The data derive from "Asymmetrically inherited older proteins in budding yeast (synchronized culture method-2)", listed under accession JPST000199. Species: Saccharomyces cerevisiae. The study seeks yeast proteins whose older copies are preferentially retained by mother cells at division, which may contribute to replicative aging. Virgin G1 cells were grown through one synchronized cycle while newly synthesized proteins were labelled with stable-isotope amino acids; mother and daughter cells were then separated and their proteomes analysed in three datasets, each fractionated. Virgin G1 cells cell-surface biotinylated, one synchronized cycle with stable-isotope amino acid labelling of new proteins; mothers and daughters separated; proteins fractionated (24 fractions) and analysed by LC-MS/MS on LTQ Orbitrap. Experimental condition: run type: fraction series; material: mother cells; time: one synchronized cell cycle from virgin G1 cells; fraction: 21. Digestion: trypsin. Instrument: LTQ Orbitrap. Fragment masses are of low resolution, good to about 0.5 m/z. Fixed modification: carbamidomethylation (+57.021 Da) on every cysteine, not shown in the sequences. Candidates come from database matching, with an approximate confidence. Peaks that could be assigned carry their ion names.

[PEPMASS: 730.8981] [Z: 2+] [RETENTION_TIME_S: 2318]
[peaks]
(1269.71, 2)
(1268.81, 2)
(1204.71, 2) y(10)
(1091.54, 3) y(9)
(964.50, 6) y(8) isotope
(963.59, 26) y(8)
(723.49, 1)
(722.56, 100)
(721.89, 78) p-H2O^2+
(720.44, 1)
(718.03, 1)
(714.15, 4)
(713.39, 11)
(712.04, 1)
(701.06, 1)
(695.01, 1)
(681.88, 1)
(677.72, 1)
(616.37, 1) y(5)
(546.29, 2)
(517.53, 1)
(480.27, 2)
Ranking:
- QQIKPSYVNVER	90%
Modifications: none
Chemical formula: C64H105N19O20
Calculated mass: 1459.7783 Da
Mass error: +2.3 ppm
Intensity explained: 47%
Protein match: Protein LSM12 (LSM12, P38828)
Position in protein: 77-88
Species: Saccharomyces cerevisiae
Neutral mass: 1459.782 Da
Order not fixed by the main ion series: P5-Y7, V8-R12